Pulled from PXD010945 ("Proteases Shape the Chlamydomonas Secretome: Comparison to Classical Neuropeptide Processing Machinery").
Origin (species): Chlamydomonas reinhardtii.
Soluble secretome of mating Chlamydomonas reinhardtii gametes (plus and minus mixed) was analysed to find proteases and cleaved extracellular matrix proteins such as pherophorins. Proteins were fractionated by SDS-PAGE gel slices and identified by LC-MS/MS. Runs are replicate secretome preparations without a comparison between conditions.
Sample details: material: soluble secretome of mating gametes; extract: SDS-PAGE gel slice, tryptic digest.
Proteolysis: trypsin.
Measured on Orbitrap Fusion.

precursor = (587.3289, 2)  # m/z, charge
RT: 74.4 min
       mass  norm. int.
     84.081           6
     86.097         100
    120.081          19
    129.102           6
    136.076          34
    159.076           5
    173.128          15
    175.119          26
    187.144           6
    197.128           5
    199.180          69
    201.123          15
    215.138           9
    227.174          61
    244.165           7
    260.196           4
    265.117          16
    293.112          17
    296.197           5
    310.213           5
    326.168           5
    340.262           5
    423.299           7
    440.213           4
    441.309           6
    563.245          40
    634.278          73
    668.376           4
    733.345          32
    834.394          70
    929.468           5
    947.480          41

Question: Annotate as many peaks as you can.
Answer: 175.12: y(1), 563.25: y(5), 634.28: y(6), 733.35: y(7), 834.39: y(8), 947.48: y(9), 227.17: b(2), 340.26: b(3), 441.31: b(4), 929.47: y(9)-H2O, 423.30: b(4)-H2O, 199.18: a(2), 173.13: internal-TV-CO, 187.14: internal-IT-CO, 197.13: internal-IT-H2O, 201.12: internal-TV, 215.14: internal-IT, 86.10: immonium L/I

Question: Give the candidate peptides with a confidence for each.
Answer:
1. LLITVAGSEDR | confident

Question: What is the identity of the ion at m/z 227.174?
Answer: For m/z 227.174, the assignment is b(2): the first 2 residues (LL), charge 1+.

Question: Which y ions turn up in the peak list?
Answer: y1, y5, y6, y7, y8 and y9.

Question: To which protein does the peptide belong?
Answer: CBS domain-containing protein (CHLRE_02g112600v5, A0A2K3E328), residues 124 to 134.